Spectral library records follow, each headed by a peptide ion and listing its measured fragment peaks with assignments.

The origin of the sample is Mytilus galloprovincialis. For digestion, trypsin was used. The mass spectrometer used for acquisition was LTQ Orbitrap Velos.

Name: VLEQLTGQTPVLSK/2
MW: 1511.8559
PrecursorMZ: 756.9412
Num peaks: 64
129.066 109
129.103 54 y1-H2O
147.077 67
147.113 95 y1
169.134 453
171.113 82
181.099 40
185.165 999 a2
186.087 153
196.146 66
197.129 665
199.109 92
201.124 75
212.103 125
213.087 110
213.160 554 b2
214.153 67
215.140 220
216.133 61 y2-H2O
224.142 42
226.118 38
230.115 90
234.146 473 y2
240.099 345
241.086 39
242.151 64
243.135 171
254.150 52
258.109 251
270.109 49
280.166 65 internal TPV-H2O
287.136 212 internal TGQ
298.177 130 internal TPV
308.163 97
310.138 40
310.212 177 internal PVL
325.189 65
326.169 66
342.202 140 b3
347.230 284 y3
353.184 65 internal LEQ-H2O
359.229 59
370.172 68
371.194 157 internal LEQ
372.203 48
388.184 89 internal TGQT
397.246 73 internal PVLS
411.266 63
454.229 47
543.351 395 y5
644.405 67 y6
829.481 76 y8
830.479 107
913.531 46
930.522 101 y9
931.532 123
1043.601 40 y10
1242.660 46
1296.623 40
1335.975 42
1337.341 57
1337.801 50
1363.742 68
1382.087 47
Confidence: almost certain

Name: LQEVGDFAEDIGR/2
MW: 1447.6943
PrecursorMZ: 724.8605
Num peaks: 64
120.082 208 imm(F)
131.119 228
157.098 78 internal VG
158.093 296 y1-NH3
167.083 159
169.134 96
173.056 79 internal GD
173.093 235 internal AE-CO
175.120 577 y1
181.061 79
183.114 415
191.118 146 internal FA-CO
195.078 134
197.129 137
199.073 80
201.089 195 internal AE
201.125 576 internal EV-CO
208.098 345
211.109 119 internal EV-H2O
212.105 89
213.086 114
215.115 300 y2-NH3
219.113 187 internal FA
225.125 442 b2-NH3
227.067 94
229.119 80 internal EV
230.114 124 internal QE-CO
232.142 247 y2
235.109 279
240.098 166 internal QE-H2O
241.083 146
242.151 918 b2
258.111 223 internal QE
272.124 156 internal VGD
294.147 80
316.118 104 internal AED
320.124 172 internal GDF
340.151 84
345.226 999 y3
354.167 99 b3-NH3
371.195 280 b3
391.170 89
460.253 231 y4
635.230 83
660.335 125 y6
661.329 97
743.637 135
761.658 182
807.399 324 y7
834.596 114
979.451 338 y9
980.453 384 y9 iso1
1078.521 153 y10
1079.519 341
1080.554 79
1190.561 90
1207.566 212 y11
1208.563 389
1241.414 100
1241.702 84
1242.439 115
1336.594 135
1337.716 106
1382.140 82
Confidence: almost certain

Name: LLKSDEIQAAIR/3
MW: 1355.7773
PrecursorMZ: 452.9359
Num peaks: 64
129.103 144
136.076 72
147.113 68
157.134 80
158.093 63 y1-NH3
169.134 54 b3-H2O 2+
175.120 378 y1
183.113 76
187.144 50
197.129 76
199.181 235 a2
201.124 255
203.067 62 internal SD
207.113 53
215.139 71
227.176 73 b2
229.119 139
233.132 110
242.187 76 internal LK
270.145 74
270.667 193
271.179 78 y2-NH3
288.204 133 y2
331.163 52 internal KSD
332.109 90 internal SDE
338.883 95
356.894 170
359.242 337 y3
374.905 416
386.236 91
403.237 48
430.279 999 y4
435.222 123
442.194 53
457.776 91
460.206 149 internal KSDE
470.760 137
488.810 314
505.783 63
506.774 561
506.829 301
508.301 178
524.791 124
525.788 53
540.326 56
541.311 359 y5-NH3
542.789 130
545.296 52
558.337 803 y5
564.841 133
565.811 100 y10 2+
573.289 165
613.358 53
613.848 70 y11-NH3 2+
622.356 182 y11 2+
645.373 126
658.387 55
686.374 618 b6
701.349 49
758.458 69
799.462 167 b7
884.454 69
914.549 71
1002.525 52 y9
Confidence: almost certain

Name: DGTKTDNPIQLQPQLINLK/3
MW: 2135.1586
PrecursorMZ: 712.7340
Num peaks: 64
129.103 133 y1-H2O
136.077 64
147.114 76 y1
159.093 40
175.120 131
181.098 70
183.150 189
185.093 50
191.083 41
195.078 48
195.114 52
196.146 116
197.130 195
198.124 185
199.109 50
199.182 75
200.140 132
201.124 48
208.109 93
209.093 110
211.108 42
211.146 55
212.140 62
213.087 42
214.156 150
224.141 84
225.124 62
226.120 999
227.175 44
228.136 139
230.078 40
230.151 83
242.152 118
260.199 104 y2
278.114 48
294.183 43
337.152 254
339.205 424
341.219 70
357.217 61 y3-NH3
374.242 112 y3
384.189 61 b4-H2O
441.217 41
442.196 42
452.290 60
459.224 58
487.324 42 y4
503.247 58 b5
566.335 41
618.279 73 b6
697.281 41
715.300 62 b7-NH3
732.319 279 b7
748.687 83
784.638 64
802.651 206
804.642 123
820.658 130
822.651 108
825.524 306 y7
1066.661 49 y9
1194.732 70 y10
1311.653 47 b12
1337.475 49
Confidence: almost certain